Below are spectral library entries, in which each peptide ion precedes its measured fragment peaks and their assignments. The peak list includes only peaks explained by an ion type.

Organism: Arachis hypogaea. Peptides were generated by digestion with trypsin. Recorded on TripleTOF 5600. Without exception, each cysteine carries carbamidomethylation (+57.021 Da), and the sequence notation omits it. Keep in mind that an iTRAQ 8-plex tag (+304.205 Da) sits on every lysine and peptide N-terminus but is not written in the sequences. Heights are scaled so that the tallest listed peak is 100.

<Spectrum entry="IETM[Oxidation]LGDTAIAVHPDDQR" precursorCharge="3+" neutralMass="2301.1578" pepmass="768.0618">
<mzs>110.072 175.120 303.181 418.207 418.291 547.345 613.258 630.281 648.383 731.424 795.435 866.424 937.433 1000.485 1050.546 1121.587 1234.630 2302.167</mzs>
<intensities>37 27 100 13 31 21 13 80 18 23 13 34 25 13 17 17 21 68</intensities>
<annotation>"immonium H" "y1+" "y2+" "y3+" "b1+" "b2+" "y5-NH3+" "y5+" "b3+" "b4-CH4SO+" "b4+" "y7+" "y8+" "b16++" "y9+" "y10+" "b9-H2O+" "precursor+"</annotation>
</Spectrum>
Confidence: 0.99

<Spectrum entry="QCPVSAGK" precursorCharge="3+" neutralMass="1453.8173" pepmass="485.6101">
<mzs>133.042 305.215 405.276 433.271 451.314 508.334 565.304 576.276 579.382 593.300 666.413 862.542</mzs>
<intensities>26 15 6 100 19 31 17 4 18 94 41 4</intensities>
<annotation>"immonium C(cam)" "intact tag" "a1+" "b1+" "y1+" "y2+" "a2+" "b2-NH3+" "y3+" "b2+" "y4+" "y6+"</annotation>
</Spectrum>
Confidence: 0.90